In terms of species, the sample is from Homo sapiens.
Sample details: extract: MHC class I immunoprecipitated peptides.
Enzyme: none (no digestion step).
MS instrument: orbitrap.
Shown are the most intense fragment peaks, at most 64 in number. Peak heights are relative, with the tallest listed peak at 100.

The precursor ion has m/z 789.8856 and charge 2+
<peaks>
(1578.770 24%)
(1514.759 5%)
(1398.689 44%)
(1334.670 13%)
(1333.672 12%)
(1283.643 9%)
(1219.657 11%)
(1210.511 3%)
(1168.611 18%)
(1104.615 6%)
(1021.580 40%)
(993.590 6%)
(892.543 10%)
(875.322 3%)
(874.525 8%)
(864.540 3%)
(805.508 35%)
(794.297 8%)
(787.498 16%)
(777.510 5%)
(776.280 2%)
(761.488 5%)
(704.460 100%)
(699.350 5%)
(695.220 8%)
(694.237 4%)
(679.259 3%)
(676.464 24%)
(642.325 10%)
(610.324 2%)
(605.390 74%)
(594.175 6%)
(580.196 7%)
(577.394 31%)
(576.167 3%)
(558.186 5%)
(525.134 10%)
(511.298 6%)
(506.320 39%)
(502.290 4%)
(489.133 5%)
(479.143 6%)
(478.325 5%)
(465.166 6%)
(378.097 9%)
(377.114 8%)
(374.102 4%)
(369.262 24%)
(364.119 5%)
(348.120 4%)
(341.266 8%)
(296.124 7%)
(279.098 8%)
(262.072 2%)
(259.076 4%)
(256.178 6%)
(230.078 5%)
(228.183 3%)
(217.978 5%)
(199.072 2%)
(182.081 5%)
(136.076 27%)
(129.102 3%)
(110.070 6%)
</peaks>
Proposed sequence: RVIHVVTSEM[+15.9949]DNY 0.99
Modifications: oxidation on M10
Theoretical neutral mass: 1577.7508 Da
Precursor mass error: +3.7 ppm
Explained intensity: 77%
Protein's organism: Homo sapiens
Precursor neutral mass: 1577.757 Da
Annotation: Imm-H = 110.070 | Imm-Y = 136.076 | y1 = 182.081 | a2 = 228.183 | int(DN) = 230.078 | b2 = 256.178 | y2-NH3 = 279.098 | y2 = 296.124 | a3 = 341.266 | int(SEM[+15.9949]) = 364.119 | b3 = 369.262 | int(M[+15.9949]DN) = 377.114 | int(TSEM[+15.9949]) = 465.166 | a4 = 478.325 | int(SEM[+15.9949]D) = 479.143 | b9-H2O++ = 502.290 | b4 = 506.320 | b9++ = 511.298 | y4 = 558.186 | a5 = 577.394 | b5 = 605.390 | b11++ = 642.325 | a6 = 676.464 | b12++ = 699.350 | b6 = 704.460 | a7 = 777.510 | b7-H2O = 787.498 | b7 = 805.508 | a8 = 864.540 | b8-H2O = 874.525 | y7 = 875.322 | b8 = 892.543 | a9 = 993.590 | b9 = 1021.580 | b10-CH4SO = 1104.615 | b10 = 1168.611 | y10 = 1210.511 | b11 = 1283.643 | precursor = 1578.770